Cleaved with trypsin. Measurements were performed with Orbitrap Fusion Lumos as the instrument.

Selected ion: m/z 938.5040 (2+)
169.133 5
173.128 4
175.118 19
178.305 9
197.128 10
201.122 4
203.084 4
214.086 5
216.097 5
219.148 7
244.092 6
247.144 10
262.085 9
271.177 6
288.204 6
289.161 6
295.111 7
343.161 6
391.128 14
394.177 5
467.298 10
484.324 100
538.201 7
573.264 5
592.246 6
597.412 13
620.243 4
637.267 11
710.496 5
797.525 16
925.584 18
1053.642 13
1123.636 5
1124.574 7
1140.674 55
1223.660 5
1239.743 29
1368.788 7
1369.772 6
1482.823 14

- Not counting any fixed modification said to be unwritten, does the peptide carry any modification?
  Yes: oxidation on M3.

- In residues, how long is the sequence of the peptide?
  16 residues in total.

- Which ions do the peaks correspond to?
  y4 (484.324), y10 (1140.674), y11 (1239.743), y1 (175.118), y8 (925.584), y7 (797.525), int. M(+15.99)NE (391.128), y13 (1482.823), y5 (597.412), y9 (1053.642), b5 (637.267), y4-NH3 (467.298), b2 (247.144), int. PV (197.128), int. M(+15.99)N (262.085), int. FM(+15.99) (295.111), y12 (1368.788), int. FM(+15.99)NE (538.201), a2 (219.148), int. NE (244.092), y2-NH3 (271.177), int. NEV (343.161), y2 (288.204), y10-NH3 (1123.636), y6 (710.496), int. SQ (216.097), int. PV-CO (169.133), b5-CH4SO (573.264), b3 (394.177), int. SL (201.122), b5-NH3 (620.243), int. SL-CO (173.128)

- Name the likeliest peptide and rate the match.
  VFM(+15.99)NEVSQQSLIPVIR
Chance of being right: 99%

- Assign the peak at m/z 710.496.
  For m/z 710.496, the assignment is y6: the last 6 residues (LIPVIR), charge 1+.

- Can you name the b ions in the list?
  b2, b3 and b5.

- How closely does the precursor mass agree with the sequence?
  The calculated m/z equals 938.5035; accordingly, the error equals +0.5 ppm.